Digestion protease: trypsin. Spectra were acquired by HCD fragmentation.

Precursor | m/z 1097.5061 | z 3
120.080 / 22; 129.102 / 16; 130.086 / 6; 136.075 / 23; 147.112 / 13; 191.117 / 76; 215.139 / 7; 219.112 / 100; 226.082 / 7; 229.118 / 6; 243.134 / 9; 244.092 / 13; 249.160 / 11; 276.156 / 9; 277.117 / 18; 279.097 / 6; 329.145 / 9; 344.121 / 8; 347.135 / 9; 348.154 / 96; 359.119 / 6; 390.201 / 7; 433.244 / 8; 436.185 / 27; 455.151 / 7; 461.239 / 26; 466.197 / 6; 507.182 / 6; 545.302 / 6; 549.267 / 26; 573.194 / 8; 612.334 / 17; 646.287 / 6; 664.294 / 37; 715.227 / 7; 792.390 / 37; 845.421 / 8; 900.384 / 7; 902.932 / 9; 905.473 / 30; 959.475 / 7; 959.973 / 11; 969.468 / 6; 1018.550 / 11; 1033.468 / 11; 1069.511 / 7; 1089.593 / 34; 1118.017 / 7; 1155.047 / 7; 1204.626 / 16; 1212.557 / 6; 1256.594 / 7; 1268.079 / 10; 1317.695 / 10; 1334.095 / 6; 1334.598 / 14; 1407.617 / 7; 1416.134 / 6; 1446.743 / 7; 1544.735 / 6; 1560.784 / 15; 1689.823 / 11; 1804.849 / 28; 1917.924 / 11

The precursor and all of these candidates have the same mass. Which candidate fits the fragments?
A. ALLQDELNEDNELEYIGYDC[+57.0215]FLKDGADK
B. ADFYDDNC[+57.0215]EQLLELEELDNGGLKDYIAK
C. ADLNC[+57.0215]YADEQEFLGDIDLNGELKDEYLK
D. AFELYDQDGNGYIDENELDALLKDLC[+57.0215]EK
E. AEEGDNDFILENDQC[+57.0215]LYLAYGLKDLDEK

Answer D: AFELYDQDGNGYIDENELDALLKDLC[+57.0215]EK. Compare the matched b and y ions: 2 for A, 1 for B, 1 for C, 27 for D and 2 for E.

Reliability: very strong
Annotation:
b2 219.112
b3 348.154
a2 191.117
y5 664.294
y6 792.390
y9 1089.593
y7 905.473
y15 1804.849
y3 436.185
y4 549.267
b4 461.239
immonium Y 136.075
immonium F 120.080
int(FE) 277.117
y10 1204.626
y1-H2O 129.102
y13 1560.784
y23^2 iso1 1334.598
int(DQ) 244.092
y1 147.112
y16^2 iso1 959.973
y14 1689.823
y16 1917.924
y8 1018.550
y11 1317.695
y22-NH3^2 1268.079
y15^2 902.932
y2 276.156
int(EL) 243.134
a4 433.244
y14^2 845.421
int(DGNG) 344.121
int(FEL) 390.201
y18^2 1069.511
y20^2 1155.047
y16^2 959.475
y12 1446.743
int(EL-CO) 215.139
y19-NH3^2 1118.017
int(ID) 229.118
y21^2 1212.557
y1-NH3 130.086
int(DQD) 359.119
y23^2 1334.095
int(YD) 279.097
y9^2 545.302
y5-H2O 646.287